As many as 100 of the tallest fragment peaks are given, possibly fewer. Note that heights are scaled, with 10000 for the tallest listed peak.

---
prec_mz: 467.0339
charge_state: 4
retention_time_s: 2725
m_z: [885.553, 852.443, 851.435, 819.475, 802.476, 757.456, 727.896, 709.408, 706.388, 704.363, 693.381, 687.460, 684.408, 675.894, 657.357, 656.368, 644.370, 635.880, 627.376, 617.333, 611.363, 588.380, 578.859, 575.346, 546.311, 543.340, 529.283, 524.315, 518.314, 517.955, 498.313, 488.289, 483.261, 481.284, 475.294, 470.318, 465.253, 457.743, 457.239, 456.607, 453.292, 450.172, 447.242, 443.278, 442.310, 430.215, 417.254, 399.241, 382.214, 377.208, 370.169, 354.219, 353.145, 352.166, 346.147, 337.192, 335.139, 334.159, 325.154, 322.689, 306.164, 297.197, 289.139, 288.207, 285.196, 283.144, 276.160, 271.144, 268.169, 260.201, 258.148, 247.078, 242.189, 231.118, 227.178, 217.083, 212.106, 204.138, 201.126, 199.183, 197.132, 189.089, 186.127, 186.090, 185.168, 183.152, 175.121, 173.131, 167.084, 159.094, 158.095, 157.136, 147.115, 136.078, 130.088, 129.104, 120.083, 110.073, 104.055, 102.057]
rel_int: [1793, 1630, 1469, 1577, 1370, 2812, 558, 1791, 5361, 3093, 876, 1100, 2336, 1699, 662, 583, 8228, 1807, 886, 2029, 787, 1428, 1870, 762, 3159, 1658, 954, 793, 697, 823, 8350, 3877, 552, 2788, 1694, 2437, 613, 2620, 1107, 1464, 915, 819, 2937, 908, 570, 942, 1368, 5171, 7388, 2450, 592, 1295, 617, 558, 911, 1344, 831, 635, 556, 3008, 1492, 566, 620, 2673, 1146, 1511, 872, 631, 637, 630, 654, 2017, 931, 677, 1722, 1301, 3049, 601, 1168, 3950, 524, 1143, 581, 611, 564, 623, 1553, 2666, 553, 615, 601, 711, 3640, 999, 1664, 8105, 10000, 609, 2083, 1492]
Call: KGVNVPNASIKLPGITEK 99%
Molecular formula: C83H145N23O25 | Mass error: +15.1 ppm | Protein: Pyruvate kinase (pyk, A0A1D2LXA8) | Residues: 157-174 | Protein's organism: Brochothrix thermosphacta | Neutral mass: 1864.106 Da | Order taken from the database: K1-G2, S9-I10, P13-I15
Assignments: 102.06 is immonium E | 129.10 is y(1)-H2O+ | 130.09 is y(1)-NH3+ | 147.12 is y(1)+ | 186.13 is b(2)+ | 258.15 is y(2)-H2O+ | 268.17 is b(3)-NH3+ | 271.14 is internal-GVN | 276.16 is y(2)+ | 283.14 is internal-PNA | 285.20 is b(3)+ | 322.69 is y(6)++ | 377.21 is y(3)+ | 382.21 is b(4)-NH3+ | 399.24 is b(4)+ | 442.31 is internal-SIKL | 443.28 is y(8)++ | 456.61 is y(13)+++ | 470.32 is a(5)+ | 481.28 is b(5)-NH3+ | 483.26 is internal-PNASI | 498.31 is b(5)+ | 543.34 is y(10)++ | 578.86 is y(11)++ | 611.36 is internal-PNASIK | 635.88 is y(12)++ | 644.37 is y(6)+ | 675.89 is y(13)-NH3++ | 684.41 is y(13)++ | 709.41 is b(7)+ | 757.46 is y(7)+ | 885.55 is y(8)+
Looks chimeric with: KGNFVFSEAELR, 3+, precursor 466.25. Ions: 175.12 is y(1)+ | 288.21 is y(2)+ | 417.25 is y(3)+ | 447.24 is b(4)+ | 488.29 is y(4)+ | 546.31 is b(5)+ | 617.33 is y(5)+ | 693.38 is b(6)+ | 704.36 is y(6)+ | 851.44 is y(7)+

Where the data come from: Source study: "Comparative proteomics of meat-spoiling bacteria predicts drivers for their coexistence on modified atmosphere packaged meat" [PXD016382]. The sample: material: bacterial cells; medium: meat simulation medium; time: exponential growth phase. Digestion protease: trypsin. Fragment spectra were generated by HCD and measured on Q Exactive HF-X.